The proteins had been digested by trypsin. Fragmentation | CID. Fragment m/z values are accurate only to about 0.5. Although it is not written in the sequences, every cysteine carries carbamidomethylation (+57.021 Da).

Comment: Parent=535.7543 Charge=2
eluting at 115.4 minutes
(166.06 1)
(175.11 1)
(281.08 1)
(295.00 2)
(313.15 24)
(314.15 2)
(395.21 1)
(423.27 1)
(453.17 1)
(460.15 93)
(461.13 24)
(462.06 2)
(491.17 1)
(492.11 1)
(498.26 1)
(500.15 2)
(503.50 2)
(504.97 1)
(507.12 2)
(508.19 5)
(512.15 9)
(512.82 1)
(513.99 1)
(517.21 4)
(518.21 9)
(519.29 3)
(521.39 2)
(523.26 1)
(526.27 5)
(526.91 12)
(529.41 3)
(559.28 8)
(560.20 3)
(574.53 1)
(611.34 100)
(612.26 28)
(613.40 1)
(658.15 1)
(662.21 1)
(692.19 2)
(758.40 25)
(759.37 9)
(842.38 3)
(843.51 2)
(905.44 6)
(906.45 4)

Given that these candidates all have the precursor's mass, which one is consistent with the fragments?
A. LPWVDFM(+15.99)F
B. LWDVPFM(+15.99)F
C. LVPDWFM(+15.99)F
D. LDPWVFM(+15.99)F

Answer: D
Totals of matched b and y ions: 6 for A, 7 for B, 6 for C and 9 for D.

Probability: 0.99
Annotated peaks:
166.06 y1
313.15 y2
460.15 y3
559.28 y4
842.38 y6
512.15 b4
611.34 b5
758.40 b6
905.44 b7
526.91 prec-H2O++
461.13 y3 M+1
560.20 y4 M+1
612.26 b5 M+1
759.37 b6 M+1
906.45 b7 M+1